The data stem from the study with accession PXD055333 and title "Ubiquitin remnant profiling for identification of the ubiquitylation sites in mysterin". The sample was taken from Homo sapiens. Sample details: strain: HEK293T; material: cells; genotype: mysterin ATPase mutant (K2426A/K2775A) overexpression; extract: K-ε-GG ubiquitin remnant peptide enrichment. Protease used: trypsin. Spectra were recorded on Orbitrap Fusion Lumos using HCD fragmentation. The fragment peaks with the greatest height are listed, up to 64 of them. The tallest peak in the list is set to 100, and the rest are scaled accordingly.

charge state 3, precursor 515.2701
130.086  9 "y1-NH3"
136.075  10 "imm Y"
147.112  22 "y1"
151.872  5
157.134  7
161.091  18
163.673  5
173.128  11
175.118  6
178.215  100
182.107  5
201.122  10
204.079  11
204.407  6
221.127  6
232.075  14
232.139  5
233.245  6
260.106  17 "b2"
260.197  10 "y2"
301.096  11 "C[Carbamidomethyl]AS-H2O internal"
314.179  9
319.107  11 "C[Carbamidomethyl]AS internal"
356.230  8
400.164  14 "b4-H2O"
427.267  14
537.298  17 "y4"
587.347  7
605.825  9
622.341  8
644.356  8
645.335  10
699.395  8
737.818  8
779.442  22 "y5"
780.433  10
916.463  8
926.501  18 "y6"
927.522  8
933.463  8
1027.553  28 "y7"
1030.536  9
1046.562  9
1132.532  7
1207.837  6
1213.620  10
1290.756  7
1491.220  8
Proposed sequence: VC[Carbamidomethyl]ASVTFK[GG]NYIK - 99%
Mods: carbamidomethylation on C2 and a diglycine remnant of ubiquitin on K8 | Theoretical neutral mass: 1542.7864 Da | Precursor error: +1.3 ppm | Intensity explained: 32% | Protein's organism: Homo sapiens